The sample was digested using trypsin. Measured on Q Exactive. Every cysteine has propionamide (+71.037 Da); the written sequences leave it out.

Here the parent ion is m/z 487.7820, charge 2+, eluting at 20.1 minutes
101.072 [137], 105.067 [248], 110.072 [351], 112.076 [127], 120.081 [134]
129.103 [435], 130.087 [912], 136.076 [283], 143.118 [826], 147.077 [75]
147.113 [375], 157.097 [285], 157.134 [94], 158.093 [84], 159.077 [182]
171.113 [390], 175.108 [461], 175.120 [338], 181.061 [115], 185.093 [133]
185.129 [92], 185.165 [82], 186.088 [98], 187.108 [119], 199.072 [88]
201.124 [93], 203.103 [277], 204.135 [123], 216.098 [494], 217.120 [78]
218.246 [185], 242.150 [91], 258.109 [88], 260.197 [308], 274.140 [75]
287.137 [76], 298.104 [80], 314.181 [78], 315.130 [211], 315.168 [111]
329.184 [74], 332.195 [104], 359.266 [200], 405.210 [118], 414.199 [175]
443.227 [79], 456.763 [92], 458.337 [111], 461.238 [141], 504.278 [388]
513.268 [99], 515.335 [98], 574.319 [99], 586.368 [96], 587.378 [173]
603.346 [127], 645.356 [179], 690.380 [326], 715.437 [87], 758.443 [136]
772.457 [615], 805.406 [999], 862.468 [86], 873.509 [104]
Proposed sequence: TTGQEVVLK (99%)
Modified residues: none
Calculated mass: 973.5444 Da
Matched intensity: 35%
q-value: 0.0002
Residues the ladder does not order: none
Ion assignments:
y(1)-NH3+	130.087
y(7)+	772.457
a(2)+	175.108
y(1)-H2O+	129.103
y(1)+	147.113
y(2)+	260.197
b(2)+	203.103
int(GQE)	315.130
y(3)+	359.266
int(GQEV)	414.199
y(5)+	587.378
imm. Q	101.072
b(2)-H2O+	185.093
y(4)+	458.337
y(8)+	873.509
y(6)+	715.437
int(TGQ)	287.137